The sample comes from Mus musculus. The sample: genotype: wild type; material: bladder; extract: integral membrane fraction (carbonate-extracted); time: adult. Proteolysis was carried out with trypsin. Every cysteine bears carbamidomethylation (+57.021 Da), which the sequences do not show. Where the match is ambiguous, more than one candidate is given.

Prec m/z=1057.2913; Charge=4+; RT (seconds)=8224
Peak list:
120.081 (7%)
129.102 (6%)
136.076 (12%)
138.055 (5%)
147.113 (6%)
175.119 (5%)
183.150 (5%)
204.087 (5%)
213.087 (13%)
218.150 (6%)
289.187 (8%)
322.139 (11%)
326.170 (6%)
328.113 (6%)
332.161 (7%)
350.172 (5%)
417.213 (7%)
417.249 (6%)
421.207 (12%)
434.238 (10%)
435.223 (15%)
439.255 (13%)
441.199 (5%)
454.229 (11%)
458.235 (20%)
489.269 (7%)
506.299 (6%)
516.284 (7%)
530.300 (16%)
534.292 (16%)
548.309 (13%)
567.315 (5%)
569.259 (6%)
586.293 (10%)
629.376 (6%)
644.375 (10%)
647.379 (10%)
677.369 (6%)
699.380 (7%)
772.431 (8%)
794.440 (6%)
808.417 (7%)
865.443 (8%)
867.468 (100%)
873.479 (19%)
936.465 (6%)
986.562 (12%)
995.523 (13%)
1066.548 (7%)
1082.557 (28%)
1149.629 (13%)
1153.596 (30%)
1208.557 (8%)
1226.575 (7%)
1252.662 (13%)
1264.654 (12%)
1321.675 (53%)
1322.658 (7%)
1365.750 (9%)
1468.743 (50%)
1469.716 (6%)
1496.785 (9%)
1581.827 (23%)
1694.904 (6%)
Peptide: YTLSYTAGPQGSPLLDPDIQITGNNIMLVASQPALQGPER
Posterior probability: 0.90
Modifications: none | Elemental formula: C186H297N49O61S | Precursor error: -0.1 ppm | Intensity explained: 41% | Backbone bonds with an ion: 12 of 39 | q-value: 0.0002 | From protein: Basement membrane-specific heparan sulfate proteoglycan core protein (Hspg2, Q05793) | Location: 1417-1456 | Organism: Mus musculus | Observed mass: 4225.136 Da
Ion assignments:
  175.119 y1 +R
  458.235 y4 +GPE
  586.293 y5 +Q
  699.380 y6 +L
  867.468 y8 +PA
  434.238 y8(2+)
  995.523 y9 +Q
  1082.557 y10 +S
  1153.596 y11 +A
  1252.662 y12 +V
  1365.750 y13 +L
  1496.785 y14 +M
  1226.575 b12
  1208.557 b12-H2O
  326.170 internal-LDP
  328.113 internal-DPD
  439.255 internal-PLLD
  441.199 internal-LDPD
  454.229 internal-PDIQ
  567.315 internal-PDIQI
  136.076 immonium Y